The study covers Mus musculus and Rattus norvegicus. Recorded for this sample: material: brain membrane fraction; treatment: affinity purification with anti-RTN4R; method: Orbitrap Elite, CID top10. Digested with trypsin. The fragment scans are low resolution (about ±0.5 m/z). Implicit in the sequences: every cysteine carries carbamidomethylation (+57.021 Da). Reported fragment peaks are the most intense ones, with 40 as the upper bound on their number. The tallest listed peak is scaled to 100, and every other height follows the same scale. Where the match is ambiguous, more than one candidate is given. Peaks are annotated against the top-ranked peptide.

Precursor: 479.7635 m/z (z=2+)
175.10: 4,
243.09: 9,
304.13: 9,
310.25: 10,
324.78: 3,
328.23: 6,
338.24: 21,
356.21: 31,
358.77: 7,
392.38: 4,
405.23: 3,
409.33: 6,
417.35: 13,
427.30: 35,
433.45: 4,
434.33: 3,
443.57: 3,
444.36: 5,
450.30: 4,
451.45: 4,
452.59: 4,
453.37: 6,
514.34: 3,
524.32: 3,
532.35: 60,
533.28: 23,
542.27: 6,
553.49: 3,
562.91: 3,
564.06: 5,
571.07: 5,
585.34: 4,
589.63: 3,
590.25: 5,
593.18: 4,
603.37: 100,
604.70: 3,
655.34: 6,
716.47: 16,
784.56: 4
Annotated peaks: 603.37 -> y5 | 532.35 -> y4 | 427.30 -> b4 | 356.21 -> b3 | 533.28 -> y4 M+1 | 338.24 -> b3-H2O | 716.47 -> y6 | 417.35 -> y3 | 304.13 -> y2 | 243.09 -> b2 | 358.77 -> y6^2+ | 655.34 -> b6 | 542.27 -> b5 | 328.23 -> a3 | 784.56 -> b7 | 585.34 -> y5-H2O | 175.10 -> y1 | 524.32 -> b5-H2O
Interpretation: [+27.9949]-LTLADIER
Confidence in the match: 0.90
Modified residues: formylation on the N-terminus; Calculated mass: 957.5131 Da; Precursor mass error: -0.7 ppm; Explained intensity: 79%; Bonds covered: 6 of 7; Order not shown by the fragments: L1-T2